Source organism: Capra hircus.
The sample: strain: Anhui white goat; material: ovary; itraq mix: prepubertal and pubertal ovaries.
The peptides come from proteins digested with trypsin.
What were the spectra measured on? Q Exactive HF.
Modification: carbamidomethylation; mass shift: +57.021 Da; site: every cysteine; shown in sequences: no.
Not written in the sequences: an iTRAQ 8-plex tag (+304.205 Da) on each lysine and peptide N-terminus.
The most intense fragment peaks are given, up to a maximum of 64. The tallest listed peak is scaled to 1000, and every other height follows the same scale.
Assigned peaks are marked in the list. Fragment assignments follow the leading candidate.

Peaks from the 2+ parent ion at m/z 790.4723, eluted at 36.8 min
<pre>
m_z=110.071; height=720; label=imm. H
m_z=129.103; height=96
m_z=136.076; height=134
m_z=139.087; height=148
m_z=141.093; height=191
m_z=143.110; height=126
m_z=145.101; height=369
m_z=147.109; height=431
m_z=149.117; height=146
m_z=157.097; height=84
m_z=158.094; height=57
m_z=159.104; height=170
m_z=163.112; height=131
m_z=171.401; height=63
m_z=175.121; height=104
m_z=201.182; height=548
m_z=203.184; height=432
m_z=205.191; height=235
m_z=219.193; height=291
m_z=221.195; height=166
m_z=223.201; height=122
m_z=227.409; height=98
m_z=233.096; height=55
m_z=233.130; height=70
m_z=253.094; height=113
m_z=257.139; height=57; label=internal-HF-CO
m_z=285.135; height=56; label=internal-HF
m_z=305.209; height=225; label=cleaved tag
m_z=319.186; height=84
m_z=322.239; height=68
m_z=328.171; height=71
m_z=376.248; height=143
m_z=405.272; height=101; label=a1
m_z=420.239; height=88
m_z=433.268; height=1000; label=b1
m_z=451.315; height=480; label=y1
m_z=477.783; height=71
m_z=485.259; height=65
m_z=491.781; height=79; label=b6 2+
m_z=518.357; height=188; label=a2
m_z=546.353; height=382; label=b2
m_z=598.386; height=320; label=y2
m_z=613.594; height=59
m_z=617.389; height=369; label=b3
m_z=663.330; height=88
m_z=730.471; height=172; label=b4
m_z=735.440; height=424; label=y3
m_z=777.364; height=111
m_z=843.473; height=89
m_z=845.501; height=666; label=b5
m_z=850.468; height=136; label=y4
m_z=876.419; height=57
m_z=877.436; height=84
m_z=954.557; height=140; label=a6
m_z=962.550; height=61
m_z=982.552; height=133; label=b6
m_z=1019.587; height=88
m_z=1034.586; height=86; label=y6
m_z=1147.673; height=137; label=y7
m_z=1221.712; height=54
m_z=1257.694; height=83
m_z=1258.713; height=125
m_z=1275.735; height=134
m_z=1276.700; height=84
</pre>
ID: QLALDHFK
Estimated probability: 0.99
Chemical formula: C59[13C]14H118N18[15N]2O18; Mass error: -2.7 ppm; Explained intensity: 49%; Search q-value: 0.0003; Residues whose order the peaks leave open: none